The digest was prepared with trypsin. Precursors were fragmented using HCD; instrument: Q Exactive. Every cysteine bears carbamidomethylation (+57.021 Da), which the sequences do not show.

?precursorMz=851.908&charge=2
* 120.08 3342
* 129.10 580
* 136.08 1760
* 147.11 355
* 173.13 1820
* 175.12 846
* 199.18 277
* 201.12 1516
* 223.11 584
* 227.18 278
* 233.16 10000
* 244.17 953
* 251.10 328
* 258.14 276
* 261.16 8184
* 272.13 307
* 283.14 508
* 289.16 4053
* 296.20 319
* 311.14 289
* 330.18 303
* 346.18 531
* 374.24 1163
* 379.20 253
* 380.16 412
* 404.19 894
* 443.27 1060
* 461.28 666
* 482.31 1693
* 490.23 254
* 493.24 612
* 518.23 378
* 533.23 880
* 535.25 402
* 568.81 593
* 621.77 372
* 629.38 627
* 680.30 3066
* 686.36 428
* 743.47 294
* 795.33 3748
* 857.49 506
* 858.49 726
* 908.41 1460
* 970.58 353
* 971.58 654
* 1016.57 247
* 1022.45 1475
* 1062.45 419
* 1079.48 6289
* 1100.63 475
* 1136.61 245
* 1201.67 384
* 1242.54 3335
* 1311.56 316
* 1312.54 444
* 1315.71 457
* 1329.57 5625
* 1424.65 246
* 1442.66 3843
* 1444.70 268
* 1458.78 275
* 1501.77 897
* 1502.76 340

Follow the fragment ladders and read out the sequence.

The precursor's neutral mass is 1701.801 Da, given m/z 851.908 and charge 2+.

y ladder as read from the C-terminus, with water plus a proton (19.018) as the base:
y1 175.12: +156.10 = R
y2 289.16: +114.04 = N
y3 404.19: +115.03 = D
y4 533.23: +129.04 = E
y5 680.30: +147.07 = F
y6 795.33: +115.03 = D
y7 908.41: +113.08 = L/I
y8 1022.45: +114.04 = N
y9 1079.48: +57.03 = G
y10 1242.54: +163.06 = Y
y11 1329.57: +87.03 = S
y12 1442.66: +113.09 = L/I
From the final y ion to the whole peptide (MH+): 260.15 = possibly F + L/I

Beginning at a proton (1.007), read the b ions from the N-terminus:
b2 261.16: +260.15 = possibly F + L/I
b3 374.24: +113.08 = L/I
b4 461.28: +87.04 = S

That gives {260.15}LSYGNLDFEDNR; these steps do not settle the rest. Leu and Ile weigh the same, so both are written L.

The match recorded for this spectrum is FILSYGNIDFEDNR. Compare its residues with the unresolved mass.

260.15 = FI (calculated 260.152)
Peptide mass: 1701.800 Da (calculated).

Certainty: almost certain, 99%
Identified fragments:
120.08  immonium F
136.08  immonium Y
173.13  int. LS-CO
175.12  y1
199.18  int. IL-CO
201.12  int. LS
223.11  int. SY-CO
227.18  int. IL
233.16  a2
251.10  int. SY
261.16  b2
272.13  y2-NH3
289.16  y2
374.24  b3
404.19  y3
443.27  b4-H2O
461.28  b4
490.23  int. NIDF
533.23  y4
621.77  y10++
680.30  y5
795.33  y6
908.41  y7
1022.45  y8
1062.45  y9-NH3
1079.48  y9
1242.54  y10
1311.56  y11-H2O
1312.54  y11-NH3
1329.57  y11
1424.65  y12-H2O
1442.66  y12